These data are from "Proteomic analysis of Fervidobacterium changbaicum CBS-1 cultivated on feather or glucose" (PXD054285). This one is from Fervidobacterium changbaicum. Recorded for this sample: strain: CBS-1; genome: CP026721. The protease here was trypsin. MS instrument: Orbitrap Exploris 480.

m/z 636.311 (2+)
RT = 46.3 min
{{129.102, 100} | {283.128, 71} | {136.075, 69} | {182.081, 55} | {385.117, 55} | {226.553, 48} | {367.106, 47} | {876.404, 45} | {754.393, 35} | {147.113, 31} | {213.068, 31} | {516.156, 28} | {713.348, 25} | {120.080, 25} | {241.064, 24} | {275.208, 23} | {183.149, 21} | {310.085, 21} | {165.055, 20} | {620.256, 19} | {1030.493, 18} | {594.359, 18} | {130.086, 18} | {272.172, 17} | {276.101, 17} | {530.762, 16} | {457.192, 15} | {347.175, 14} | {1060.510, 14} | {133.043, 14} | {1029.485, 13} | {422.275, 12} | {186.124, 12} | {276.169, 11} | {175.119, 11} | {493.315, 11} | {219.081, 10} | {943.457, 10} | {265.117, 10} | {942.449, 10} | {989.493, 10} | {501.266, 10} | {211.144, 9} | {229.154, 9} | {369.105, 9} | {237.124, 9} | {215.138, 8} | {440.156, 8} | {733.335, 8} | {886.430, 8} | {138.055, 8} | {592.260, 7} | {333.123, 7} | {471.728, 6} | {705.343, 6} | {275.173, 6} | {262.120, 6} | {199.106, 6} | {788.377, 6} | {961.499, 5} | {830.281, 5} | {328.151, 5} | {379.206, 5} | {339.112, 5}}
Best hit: AGKPTEEYITY (prob. 0.80)
Assignments:
y1: 182.08
y2: 283.13
b7: 713.35
b8: 876.40
b9: 989.49
y2-H2O: 265.12
a9: 961.50
internal PTE: 328.15
internal PTEE: 457.19
internal PTEEY: 620.26
internal PTEEYI: 733.34
imm(Y): 136.08